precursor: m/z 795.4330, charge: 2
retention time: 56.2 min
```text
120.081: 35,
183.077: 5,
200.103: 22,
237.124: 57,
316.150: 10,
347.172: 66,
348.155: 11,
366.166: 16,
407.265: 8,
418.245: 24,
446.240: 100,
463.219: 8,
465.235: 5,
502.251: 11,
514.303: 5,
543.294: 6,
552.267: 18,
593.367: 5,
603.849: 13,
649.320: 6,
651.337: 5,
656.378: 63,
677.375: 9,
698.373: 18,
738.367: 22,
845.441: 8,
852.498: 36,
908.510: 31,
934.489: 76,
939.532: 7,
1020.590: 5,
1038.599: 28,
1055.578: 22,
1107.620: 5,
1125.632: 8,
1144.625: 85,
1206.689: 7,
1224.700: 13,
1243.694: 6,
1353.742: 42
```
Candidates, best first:
1. AQFVPLPVSVSVEFA: 0.99
PTMs: none
Theoretical neutral mass: 1588.8501 Da
Share of listed intensity explained: 87%
Cleavages seen: 11 of 14
From protein: Alpha-2-HS-glycoprotein (AHSG, P12763)
Organism: Bos taurus
Measured neutral mass: 1588.851 Da
Peptide ends: one end was not made by the enzyme
Stretches of unproven order: A1-Q2, P7-V8, F14-A15
Fragment annotation:
446.24 b4
1144.63 y11
934.49 y9
347.17 b3
656.38 b6
237.12 y2
1353.74 b13
852.50 b8
120.08 immonium F
1038.60 b10
418.25 a4
200.10 b2
738.37 y7
552.27 y5
366.17 y3
1224.70 b12
348.16 y3-H2O
316.15 int. SVE
1125.63 b11
407.27 int. VPLP
463.22 int. SVEF
1206.69 b12-H2O
939.53 b9
543.29 b5
1243.69 y12
651.34 y6
183.08 b2-NH3
465.24 y4
1107.62 b11-H2O
1020.59 b10-H2O
593.37 int. PLPVSV

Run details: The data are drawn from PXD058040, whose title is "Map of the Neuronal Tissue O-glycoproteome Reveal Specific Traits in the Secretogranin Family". Derived from Homo sapiens. The sample was digested using trypsin. Instrument: Orbitrap Fusion, HCD.